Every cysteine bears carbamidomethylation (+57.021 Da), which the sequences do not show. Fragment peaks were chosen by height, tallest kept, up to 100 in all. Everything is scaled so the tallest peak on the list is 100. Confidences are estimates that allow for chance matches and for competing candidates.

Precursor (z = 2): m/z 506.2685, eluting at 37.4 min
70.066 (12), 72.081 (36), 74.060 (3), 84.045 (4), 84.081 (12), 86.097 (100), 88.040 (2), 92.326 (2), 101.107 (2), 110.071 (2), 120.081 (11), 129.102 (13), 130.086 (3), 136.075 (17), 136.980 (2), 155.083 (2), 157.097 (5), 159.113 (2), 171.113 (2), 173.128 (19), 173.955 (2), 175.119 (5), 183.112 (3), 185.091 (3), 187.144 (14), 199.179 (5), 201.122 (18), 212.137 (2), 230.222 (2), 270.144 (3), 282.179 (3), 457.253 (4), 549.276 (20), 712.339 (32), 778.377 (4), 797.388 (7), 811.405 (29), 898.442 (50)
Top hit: ISVYCTIR
Confidence in the match: near certain, 99%
Precursor mass error: +0.5 ppm; Matched intensity: 73%; Bonds covered: 5 of 7; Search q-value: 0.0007; Source protein: 60S ribosomal protein L11 (GSPATT00035274001, A0C5S8); Location: 95-102; Species: Paramecium tetraurelia; Neutral mass: 1010.522 Da
Peaks accounted for: 72.081 V immonium; 74.060 T immonium; 86.097 L/I immonium; 136.075 Y immonium; 173.128 a2; 175.119 y1; 183.112 b2-18; 201.122 b2; 282.179 b3-18; 549.276 y4; 712.339 y5; 811.405 y6; 898.442 y7

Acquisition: The sample derives from Paramecium tetraurelia. Protease for the digest: trypsin. These spectra were measured on timsTOF Pro 2.